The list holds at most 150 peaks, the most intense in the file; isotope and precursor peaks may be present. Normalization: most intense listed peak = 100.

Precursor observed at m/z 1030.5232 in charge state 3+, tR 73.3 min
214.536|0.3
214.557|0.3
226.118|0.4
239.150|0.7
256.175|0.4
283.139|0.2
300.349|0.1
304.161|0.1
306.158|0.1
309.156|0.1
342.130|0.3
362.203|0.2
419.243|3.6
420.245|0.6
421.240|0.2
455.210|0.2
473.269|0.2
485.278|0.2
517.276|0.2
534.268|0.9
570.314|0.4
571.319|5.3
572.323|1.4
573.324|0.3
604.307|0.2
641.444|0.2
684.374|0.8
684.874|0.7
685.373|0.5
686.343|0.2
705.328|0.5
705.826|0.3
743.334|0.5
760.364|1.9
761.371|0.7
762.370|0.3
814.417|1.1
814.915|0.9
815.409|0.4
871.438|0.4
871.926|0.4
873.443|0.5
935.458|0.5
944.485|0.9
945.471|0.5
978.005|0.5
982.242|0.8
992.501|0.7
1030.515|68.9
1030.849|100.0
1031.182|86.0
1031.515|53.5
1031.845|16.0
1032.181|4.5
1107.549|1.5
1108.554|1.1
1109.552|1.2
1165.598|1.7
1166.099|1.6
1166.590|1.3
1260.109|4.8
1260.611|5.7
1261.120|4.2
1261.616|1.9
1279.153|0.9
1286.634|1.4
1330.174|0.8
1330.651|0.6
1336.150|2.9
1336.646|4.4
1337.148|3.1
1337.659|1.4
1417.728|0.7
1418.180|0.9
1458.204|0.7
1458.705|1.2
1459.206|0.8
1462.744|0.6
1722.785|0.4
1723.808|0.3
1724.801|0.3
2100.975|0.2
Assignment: VRVTDNGLQRVEMENQIYAIPEDIMR
Estimated confidence: secure, 99%
PTMs: none
Molecular formula: C131H217N39O43S2
Theoretical neutral mass: 3088.5434 Da
Matched intensity: 91%
From protein: Hexokinase-2 (Hk2, O08528)
Taxon: Mus musculus
Order taken from the database: V1-R2, V3-D5, N6-R10, V11-E12, M13-E14, P21-E22
Interpreted peaks: 306.16 (y2) | 419.24 (y3) | 534.27 (y4) | 760.36 (y6) | 873.44 (y7) | 944.49 (y8) | 1107.55 (y9) | 1462.74 (y12) | 1722.79 (y14) | 1260.11 (y21^2+) | 256.18 (b2) | 571.32 (b5) | 570.31 (b10^2+) | 684.37 (b12^2+) | 814.42 (b14^2+) | 871.44 (b15^2+) | 935.46 (b16^2+) | 1165.60 (b20^2+) | 1336.15 (b23^2+) | 1458.20 (b25^2+) | 743.33 (y6-NH3) | 1109.55 (y18-NH3^2+) | 239.15 (b2-NH3) | 1030.52 (prec^3+) | 342.13 (int(PED)) | 455.21 (int(IPED)) | 420.25 (y3 M+1) | 572.32 (b5 M+1) | 573.32 (b5 M+2) | 684.87 (b12^2+ M+1) | 685.37 (b12^2+ M+2) | 761.37 (y6 M+1) | 762.37 (y6 M+2) | 814.92 (b14^2+ M+1) | 1030.85 (prec^3+ M+1) | 1031.18 (prec^3+ M+2) | 1031.52 (prec^3+ M+3) | 1108.55 (y9 M+1) | 1166.10 (b20^2+ M+1) | 1260.61 (y21^2+ M+1) | 1261.12 (y21^2+ M+2) | 1261.62 (y21^2+ M+3) | 1336.65 (b23^2+ M+1) | 1337.15 (b23^2+ M+2) | 1337.66 (b23^2+ M+3) | 1458.71 (b25^2+ M+1) | 1459.21 (b25^2+ M+2)

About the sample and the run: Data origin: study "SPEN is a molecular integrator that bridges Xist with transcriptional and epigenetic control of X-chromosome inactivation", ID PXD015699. organism=Mus musculus. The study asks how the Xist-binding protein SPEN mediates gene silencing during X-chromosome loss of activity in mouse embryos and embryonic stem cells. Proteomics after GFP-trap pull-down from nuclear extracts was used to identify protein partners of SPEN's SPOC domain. Peptides were produced with trypsin as the protease. Run on Q Exactive HF-X, fragmented with HCD.